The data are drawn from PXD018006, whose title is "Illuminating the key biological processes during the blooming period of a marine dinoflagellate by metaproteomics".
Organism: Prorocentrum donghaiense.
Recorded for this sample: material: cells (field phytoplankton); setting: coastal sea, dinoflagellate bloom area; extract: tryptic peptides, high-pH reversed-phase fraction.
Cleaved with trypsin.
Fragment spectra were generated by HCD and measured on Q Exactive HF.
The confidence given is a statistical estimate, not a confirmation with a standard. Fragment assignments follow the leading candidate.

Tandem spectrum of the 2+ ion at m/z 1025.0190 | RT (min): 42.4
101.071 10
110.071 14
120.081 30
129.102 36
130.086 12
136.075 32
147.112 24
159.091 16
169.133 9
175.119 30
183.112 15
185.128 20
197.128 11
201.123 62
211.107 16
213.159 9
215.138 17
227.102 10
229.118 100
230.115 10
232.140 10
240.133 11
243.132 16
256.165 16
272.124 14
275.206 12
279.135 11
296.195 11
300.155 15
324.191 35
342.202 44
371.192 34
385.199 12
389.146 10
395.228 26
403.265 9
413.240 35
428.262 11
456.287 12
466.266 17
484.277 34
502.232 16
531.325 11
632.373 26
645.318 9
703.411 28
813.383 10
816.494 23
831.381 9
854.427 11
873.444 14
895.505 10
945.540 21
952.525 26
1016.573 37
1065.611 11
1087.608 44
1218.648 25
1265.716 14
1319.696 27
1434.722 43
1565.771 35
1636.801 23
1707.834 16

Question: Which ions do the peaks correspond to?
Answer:
147.112  y1 +K
275.206  y2 +K
403.265  y3 +Q
531.325  y4 +Q
632.373  y5 +T
703.411  y6 +A
816.494  y7 +L
945.540  y8 +E
1016.573  y9 +A
1087.608  y10 +A
1218.648  y11 +M
1319.696  y12 +T
1434.722  y13 +D
1565.771  y14 +M
1636.801  y15 +A
1707.834  y16 +A
854.427  y16(2+)
229.118  b2 +EV
342.202  b3 +I
413.240  b4 +A
484.277  b5 +A
831.381  b8 +MDT
129.102  y1-18
130.086  y1-17
211.107  b2-18
324.191  b3-18
395.228  b4-18
466.266  b5-18
813.383  b8-18
201.123  a2
185.128  internal-IA
213.159  internal-VI
215.138  internal-EL-28
230.115  internal-TQ
243.132  internal-EL
256.165  internal-IAA
272.124  internal-AAE
389.146  internal-AAMD
101.071  imm Q

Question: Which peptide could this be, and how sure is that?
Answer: EVIAAMDTMAAELATQQKK, probability 99%

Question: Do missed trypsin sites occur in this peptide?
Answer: 1 altogether: after K18.

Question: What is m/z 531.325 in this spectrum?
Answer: At m/z 531.325 the ion is y4, which denotes the last 4 residues (QQKK), charge 1+.

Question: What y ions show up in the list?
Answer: y1, y2, y3, y4, y5, y6, y7, y8, y9, y10, y11, y12, y13, y14, y15 and y16.